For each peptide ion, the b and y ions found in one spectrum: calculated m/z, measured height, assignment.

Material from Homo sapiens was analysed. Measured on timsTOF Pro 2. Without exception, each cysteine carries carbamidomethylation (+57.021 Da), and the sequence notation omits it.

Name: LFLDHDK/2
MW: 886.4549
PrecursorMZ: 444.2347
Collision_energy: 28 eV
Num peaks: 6
261.160 207 b2+
262.140 500 y2+
399.199 844 y3+
514.226 508 y4+
627.310 999 y5+
774.378 732 y6+

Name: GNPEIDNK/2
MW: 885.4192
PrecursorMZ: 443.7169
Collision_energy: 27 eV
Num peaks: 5
261.156 537 y2+
376.183 430 y3+
489.267 258 y4+
618.309 140 y5+
715.362 999 y6+

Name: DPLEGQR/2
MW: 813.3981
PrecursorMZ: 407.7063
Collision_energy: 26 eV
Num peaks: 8
213.087 169 b2+
303.178 194 y2+
326.171 162 b3+
360.199 690 y3+
455.214 86 b4+
489.242 941 y4+
602.326 999 y5+
699.378 155 y6+

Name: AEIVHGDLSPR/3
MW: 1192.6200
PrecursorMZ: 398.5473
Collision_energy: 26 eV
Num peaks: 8
272.172 752 y2+
391.201 999 y7++
472.288 518 y4+
587.315 481 y5+
644.336 284 y6+
722.347 271 b7+
781.395 999 y7+
880.464 308 y8+

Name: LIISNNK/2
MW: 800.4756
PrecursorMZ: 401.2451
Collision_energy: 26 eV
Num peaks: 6
227.175 317 b2+
261.156 246 y2+
375.199 246 y3+
462.231 999 y4+
575.315 917 y5+
688.399 775 y6+